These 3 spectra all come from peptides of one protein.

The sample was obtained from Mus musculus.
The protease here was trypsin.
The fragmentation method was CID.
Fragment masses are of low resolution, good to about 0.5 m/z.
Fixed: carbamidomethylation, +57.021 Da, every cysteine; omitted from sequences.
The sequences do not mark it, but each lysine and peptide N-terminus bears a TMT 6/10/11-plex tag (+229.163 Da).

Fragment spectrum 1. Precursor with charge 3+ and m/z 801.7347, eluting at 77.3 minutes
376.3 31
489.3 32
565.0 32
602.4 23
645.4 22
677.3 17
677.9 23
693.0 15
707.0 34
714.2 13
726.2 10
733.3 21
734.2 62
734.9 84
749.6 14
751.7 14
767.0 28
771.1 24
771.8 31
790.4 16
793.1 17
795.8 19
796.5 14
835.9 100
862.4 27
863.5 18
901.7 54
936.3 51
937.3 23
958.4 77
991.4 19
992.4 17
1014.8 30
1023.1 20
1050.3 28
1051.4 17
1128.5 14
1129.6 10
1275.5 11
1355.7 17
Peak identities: 376.3: y1, 489.3: y2, 602.4: y3, 733.3: y4, 862.4: y5, 991.4: y6, 1128.5: y7, 677.3: y9++, 734.9: y10++, 1023.1: y15++, 734.2: b4, 936.3: b6, 1050.3: b7, 1275.5: b9, 707.0: b10++, 771.8: b11++, 835.9: b12++, 901.7: b13++, 1014.8: b15++, 565.0: b8-H2O++ or y7++, 795.8: precursor-H2O+++, 863.5: y5 isotope, 937.3: b6 isotope, 1051.4: b7 isotope, 1129.6: y7 isotope
Shortlist:
  EPYDSDNPQHEEMLLK: 99%

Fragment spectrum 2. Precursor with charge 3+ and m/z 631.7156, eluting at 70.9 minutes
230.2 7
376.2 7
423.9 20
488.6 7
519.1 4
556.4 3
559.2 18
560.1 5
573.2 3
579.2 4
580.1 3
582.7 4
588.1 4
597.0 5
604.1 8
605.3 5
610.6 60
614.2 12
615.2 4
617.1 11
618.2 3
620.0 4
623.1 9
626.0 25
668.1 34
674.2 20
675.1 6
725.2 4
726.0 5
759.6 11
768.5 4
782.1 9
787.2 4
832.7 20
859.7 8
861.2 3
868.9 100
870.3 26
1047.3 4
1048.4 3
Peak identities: 376.2: y1, 423.9: y3++, 610.6: y6++, 668.1: y7++, 725.2: y8++, 782.1: y9++, 559.2: b3, 674.2: b4, 787.2: b5, 1047.3: b7, 759.6: b9++, 626.0: precursor-H2O+++, 560.1: b3 isotope, 675.1: b4 isotope
Shortlist:
  TIDDIMELKK: 99%

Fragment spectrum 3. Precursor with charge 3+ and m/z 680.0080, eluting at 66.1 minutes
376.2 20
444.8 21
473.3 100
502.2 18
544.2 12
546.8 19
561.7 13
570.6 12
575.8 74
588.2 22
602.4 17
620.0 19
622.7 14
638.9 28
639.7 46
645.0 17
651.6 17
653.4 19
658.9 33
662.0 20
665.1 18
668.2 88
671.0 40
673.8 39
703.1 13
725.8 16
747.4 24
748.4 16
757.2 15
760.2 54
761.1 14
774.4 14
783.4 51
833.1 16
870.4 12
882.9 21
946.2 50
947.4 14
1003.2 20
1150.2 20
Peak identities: 376.2: y1, 473.3: y2, 588.2: y3, 703.1: y4, 760.2: y5, 444.8: y6++, 546.8: y8++, 544.2: b2, 833.1: b4, 946.2: b5, 1003.2: b6, 502.2: b6++, 1150.2: b7, 575.8: b7++, 639.7: b8++, 725.8: b10++, 783.4: b11++, 774.4: b11-H2O++, 668.2: b9++ or y10++, 673.8: precursor-H2O+++, 761.1: y5 isotope, 947.4: b5 isotope
Shortlist:
  QWCEIGFQGDDPK: 99%

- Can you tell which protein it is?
  ELMO domain-containing protein 1 (Elmod1, Q3V1U8).

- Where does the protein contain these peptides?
  TIDDIMELKK (80-89), EPYDSDNPQHEEMLLK (125-140), QWCEIGFQGDDPK (158-170).

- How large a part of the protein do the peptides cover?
  39/326 residues (12%).